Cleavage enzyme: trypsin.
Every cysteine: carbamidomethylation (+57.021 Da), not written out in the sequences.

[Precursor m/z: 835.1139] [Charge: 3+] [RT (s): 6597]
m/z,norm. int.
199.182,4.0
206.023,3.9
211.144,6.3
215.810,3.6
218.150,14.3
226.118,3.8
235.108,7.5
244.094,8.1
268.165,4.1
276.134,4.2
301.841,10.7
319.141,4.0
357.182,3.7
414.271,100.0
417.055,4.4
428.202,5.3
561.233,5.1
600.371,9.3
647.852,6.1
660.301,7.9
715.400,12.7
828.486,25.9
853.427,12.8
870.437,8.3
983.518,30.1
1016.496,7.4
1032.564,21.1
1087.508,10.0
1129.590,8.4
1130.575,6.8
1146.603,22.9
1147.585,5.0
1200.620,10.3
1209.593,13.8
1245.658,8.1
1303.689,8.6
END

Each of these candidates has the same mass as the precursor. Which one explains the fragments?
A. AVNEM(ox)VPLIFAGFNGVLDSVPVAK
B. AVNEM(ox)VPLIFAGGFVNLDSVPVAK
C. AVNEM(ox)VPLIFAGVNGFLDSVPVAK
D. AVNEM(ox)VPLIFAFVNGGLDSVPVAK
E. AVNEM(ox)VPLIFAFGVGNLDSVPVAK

Option C.

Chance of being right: 0.99
Marked peaks:
mz,ion
414.271,y4
983.518,b9
828.486,y8
1146.603,y11
1032.564,y10
218.150,y2
715.400,y7
600.371,y6
1129.590,y11-NH3
870.437,b8
244.094,NE internal
660.301,b6
1130.575,b10
211.144,PL internal
561.233,b5
276.134,FAG internal
268.165,PVA internal
319.141,NGF internal